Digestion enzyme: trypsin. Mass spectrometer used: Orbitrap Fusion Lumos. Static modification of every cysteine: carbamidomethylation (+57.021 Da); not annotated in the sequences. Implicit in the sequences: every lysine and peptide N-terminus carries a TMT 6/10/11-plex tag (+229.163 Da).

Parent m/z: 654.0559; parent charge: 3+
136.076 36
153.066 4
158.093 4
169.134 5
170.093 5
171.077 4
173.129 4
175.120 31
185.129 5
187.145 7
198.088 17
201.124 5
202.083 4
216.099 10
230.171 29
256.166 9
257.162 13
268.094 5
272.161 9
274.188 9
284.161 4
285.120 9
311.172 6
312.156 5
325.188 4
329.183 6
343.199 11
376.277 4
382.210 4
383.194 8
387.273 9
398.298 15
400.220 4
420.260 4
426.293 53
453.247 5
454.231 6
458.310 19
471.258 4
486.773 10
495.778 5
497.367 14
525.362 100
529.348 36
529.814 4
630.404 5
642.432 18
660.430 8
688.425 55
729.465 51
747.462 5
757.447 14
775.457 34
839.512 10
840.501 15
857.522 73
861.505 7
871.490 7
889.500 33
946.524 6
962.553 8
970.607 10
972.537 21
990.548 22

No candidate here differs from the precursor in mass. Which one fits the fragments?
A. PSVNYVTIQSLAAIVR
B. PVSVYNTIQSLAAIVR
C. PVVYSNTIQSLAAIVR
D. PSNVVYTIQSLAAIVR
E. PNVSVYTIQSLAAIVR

C fits best.

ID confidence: 99%
Fragment ions: b3 at 525.362; y8 at 857.522; b4 at 688.425; b2 at 426.293; y7 at 729.465; imm. Y at 136.076; y5 at 529.348; b5 at 775.457; b6 at 889.500; y1 at 175.120; whole tag at 230.171; b7 at 990.548; b7-18 at 972.537; y4 at 458.310; y6 at 642.432; NT-18 internal at 198.088; y8-17 at 840.501; a2 at 398.298; b5-18 at 757.447; a3 at 497.367; y2-17 at 257.162; TIQ internal at 343.199; y8-18 at 839.512; NT internal at 216.099; y9 at 970.607; LAA internal at 256.166; y2 at 274.188; y3 at 387.273; SLA internal at 272.161; a4 at 660.430; a7 at 962.553; b6-18 at 871.490; a6 at 861.505; NTI-18 internal at 311.172; NTI internal at 329.183; LA internal at 185.129; a5 at 747.462; SL internal at 201.124; y8-18^2+ at 420.260; y1-17 at 158.093; SN internal at 202.083; TIQ-18 internal at 325.188; SL-28 internal at 173.129; QSLA internal at 400.220